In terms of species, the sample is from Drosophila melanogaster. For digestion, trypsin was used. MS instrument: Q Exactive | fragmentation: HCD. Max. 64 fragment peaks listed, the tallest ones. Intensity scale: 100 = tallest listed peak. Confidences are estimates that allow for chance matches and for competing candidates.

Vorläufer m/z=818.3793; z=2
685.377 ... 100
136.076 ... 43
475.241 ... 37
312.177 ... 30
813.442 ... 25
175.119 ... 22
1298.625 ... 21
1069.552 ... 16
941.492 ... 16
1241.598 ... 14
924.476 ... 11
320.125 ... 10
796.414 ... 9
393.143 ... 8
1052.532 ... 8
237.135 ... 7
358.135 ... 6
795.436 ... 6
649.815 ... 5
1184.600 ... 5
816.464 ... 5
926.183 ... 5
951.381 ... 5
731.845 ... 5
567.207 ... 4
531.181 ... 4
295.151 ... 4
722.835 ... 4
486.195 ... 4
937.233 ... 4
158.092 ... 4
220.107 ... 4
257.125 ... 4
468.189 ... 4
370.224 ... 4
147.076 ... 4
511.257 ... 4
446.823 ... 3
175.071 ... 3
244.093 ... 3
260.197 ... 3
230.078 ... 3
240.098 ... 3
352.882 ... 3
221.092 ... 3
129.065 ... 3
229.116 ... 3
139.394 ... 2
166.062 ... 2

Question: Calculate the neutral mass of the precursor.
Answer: That works out to 1634.744 Da: (m/z − 1.00728) × 2.

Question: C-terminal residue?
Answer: Arginine (R).

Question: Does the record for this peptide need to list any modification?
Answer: No, there is none to report.

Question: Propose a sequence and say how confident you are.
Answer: SSYGGDQQQPIYHR
Probability: 0.99
Not ruled out: none close

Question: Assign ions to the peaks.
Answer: 136.076 (imm(Y)), 147.076 (a2), 158.092 (y1-NH3), 175.071 (b2), 175.119 (y1), 221.092 (YG internal), 230.078 (GGD internal), 244.093 (DQ internal), 257.125 (QQ internal), 295.151 (y2-NH3), 312.177 (y2), 320.125 (b3-H2O), 358.135 (GGDQ internal), 393.143 (YGGD internal), 475.241 (y3), 567.207 (b6), 649.815 (y11^2+), 685.377 (y5), 722.835 (y12-NH3^2+), 796.414 (y6-NH3), 813.442 (y6), 924.476 (y7-NH3), 941.492 (y7), 951.381 (b9), 1052.532 (y8-NH3), 1069.552 (y8), 1241.598 (y10), 1298.625 (y11)

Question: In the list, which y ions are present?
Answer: y1, y2, y3, y5, y6, y7, y8, y10 and y11.

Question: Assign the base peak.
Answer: The peak at m/z 685.377 comes from y5, that is, the last 5 residues (PIYHR), charge 1+.